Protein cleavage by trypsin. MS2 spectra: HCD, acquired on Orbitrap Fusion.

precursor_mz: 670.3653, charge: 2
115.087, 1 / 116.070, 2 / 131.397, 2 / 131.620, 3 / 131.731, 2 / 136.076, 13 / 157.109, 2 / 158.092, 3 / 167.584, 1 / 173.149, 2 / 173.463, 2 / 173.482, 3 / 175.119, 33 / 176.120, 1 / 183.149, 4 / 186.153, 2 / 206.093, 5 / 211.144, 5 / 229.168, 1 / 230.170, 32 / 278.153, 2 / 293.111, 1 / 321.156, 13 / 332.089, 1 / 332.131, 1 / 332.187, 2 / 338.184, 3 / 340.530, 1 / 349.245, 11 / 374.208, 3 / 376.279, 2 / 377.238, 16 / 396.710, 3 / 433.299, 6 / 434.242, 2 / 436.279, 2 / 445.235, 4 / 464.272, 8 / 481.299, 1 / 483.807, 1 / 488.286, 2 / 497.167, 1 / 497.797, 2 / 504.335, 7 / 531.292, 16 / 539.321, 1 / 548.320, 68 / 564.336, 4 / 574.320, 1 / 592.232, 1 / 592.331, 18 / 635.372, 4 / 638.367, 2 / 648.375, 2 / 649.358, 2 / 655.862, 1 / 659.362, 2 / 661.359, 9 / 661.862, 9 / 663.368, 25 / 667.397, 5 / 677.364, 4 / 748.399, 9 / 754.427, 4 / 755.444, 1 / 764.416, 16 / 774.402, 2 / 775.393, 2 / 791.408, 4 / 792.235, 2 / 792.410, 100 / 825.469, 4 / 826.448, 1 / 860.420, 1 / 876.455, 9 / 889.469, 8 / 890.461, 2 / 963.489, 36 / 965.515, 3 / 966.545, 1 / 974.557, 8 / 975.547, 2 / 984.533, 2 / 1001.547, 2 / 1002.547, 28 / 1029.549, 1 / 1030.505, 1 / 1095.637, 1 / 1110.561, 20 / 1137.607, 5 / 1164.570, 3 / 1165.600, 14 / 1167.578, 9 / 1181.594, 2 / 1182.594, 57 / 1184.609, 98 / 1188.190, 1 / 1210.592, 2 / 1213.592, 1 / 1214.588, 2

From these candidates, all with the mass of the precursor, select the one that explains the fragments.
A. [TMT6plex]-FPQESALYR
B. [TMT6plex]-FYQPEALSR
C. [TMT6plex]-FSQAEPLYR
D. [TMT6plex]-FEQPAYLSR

C

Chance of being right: 99%
Peaks accounted for: b5 (792.410), y4 (548.320), y8 (963.489), y1 (175.119), tag ion (230.170), b7 (1002.547), b4 (663.368), b3 (592.331), y4-NH3 (531.292), a5 (764.416), b1 (377.238), b8 (1165.600), y2-NH3 (321.156), imm. Y (136.076), a1 (349.245), y6 (748.399), parent-H2O^2+ iso1 (661.862), parent-H2O^2+ (661.359), y7 (876.455), b2 (464.272), b6 (889.469), a7 (974.557), internal PL (211.144), y5 (677.364), a3 (564.336), a4 (635.372), internal PL-CO (183.149), y2 (338.184), y1-NH3 (158.092), internal PLY (374.208), b7-H2O (984.533), b5-H2O (774.402), a2 (436.279), y1-H2O (157.109), y3-NH3 (434.242), b3-H2O (574.320), y1 iso1 (176.120)